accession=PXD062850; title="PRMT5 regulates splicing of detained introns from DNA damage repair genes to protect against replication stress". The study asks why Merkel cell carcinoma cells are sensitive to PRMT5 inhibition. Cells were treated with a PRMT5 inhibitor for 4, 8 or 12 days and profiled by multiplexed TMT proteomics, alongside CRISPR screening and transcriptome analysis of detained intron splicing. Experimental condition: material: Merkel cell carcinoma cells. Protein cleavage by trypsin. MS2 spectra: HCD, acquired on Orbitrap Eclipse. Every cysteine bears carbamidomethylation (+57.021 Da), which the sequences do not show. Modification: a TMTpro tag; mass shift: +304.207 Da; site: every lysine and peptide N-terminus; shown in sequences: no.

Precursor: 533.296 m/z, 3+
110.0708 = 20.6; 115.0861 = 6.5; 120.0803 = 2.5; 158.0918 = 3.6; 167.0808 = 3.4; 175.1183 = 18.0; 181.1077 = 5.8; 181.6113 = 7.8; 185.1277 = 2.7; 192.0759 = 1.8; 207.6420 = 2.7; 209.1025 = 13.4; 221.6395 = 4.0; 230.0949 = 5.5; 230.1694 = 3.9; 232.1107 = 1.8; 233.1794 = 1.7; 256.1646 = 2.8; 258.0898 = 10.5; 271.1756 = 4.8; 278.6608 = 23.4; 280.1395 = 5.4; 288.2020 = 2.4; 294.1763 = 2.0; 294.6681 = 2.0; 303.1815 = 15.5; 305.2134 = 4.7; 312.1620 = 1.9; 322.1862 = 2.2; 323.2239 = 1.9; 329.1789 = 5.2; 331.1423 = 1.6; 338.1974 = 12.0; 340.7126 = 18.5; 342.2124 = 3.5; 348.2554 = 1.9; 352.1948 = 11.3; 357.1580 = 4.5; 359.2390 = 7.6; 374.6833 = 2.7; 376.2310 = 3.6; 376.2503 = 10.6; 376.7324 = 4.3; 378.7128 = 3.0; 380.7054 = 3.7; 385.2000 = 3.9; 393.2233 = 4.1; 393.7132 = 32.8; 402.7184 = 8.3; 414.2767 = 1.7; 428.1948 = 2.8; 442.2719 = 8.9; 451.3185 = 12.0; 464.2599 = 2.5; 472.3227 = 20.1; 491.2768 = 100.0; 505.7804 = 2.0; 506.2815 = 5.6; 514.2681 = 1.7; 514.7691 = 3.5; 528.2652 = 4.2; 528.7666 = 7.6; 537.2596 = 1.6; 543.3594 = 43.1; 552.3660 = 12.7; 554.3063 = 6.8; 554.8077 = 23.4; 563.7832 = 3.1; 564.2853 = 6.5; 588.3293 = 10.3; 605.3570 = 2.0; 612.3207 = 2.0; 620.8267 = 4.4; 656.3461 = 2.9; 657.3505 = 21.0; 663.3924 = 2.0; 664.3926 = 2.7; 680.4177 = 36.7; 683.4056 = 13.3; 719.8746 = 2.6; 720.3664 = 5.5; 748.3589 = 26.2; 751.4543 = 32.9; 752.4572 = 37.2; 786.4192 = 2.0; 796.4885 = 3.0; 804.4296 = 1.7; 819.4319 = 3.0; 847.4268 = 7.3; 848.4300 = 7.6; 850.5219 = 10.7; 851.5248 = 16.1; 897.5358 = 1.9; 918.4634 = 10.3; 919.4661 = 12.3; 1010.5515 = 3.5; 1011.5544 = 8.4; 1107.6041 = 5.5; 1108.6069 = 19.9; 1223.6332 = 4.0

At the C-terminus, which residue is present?
Arginine, written R.

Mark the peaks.
175.1183: y1
288.2020: y2
359.2390: y3
472.3227: y4
543.3594: y5
680.4177: y6
340.7126: y6++
751.4543: y7
376.2310: y7++
850.5219: y8
1010.5515: y9
505.7804: y9++
1107.6041: y10
554.3063: y10++
376.2503: b1
491.2768: b2
588.3293: b3
748.3589: b4
847.4268: b5
918.4634: b6
528.2652: b7++
563.7832: b8++
158.0918: y1-NH3
271.1756: y2-NH3
342.2124: y3-NH3
663.3924: y6-NH3
348.2554: a1
720.3664: a4
819.4319: a5
181.1077: internal AH-CO
185.1277: internal AL
209.1025: internal AH
230.0949: internal PC-CO
256.1646: internal ALA
258.0898: internal PC
280.1395: internal AHA
322.1862: internal HAL
331.1423: internal CVA
357.1580: internal PCV
393.2233: internal AHAL
428.1948: internal PCVA
110.0708: immonium H
305.2134: intact tag
848.4300: b5 M+1

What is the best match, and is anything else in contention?
ADPCVAHALALR (prob. 99%)

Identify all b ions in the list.
b1, b2, b3, b4, b5, b6, b7 and b8.

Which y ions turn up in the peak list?
y1, y2, y3, y4, y5, y6, y7, y8, y9 and y10.

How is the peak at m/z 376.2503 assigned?
What appears at m/z 376.2503 is b1, namely the first residue (A), charge 1+.

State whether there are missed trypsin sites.
Count: 0.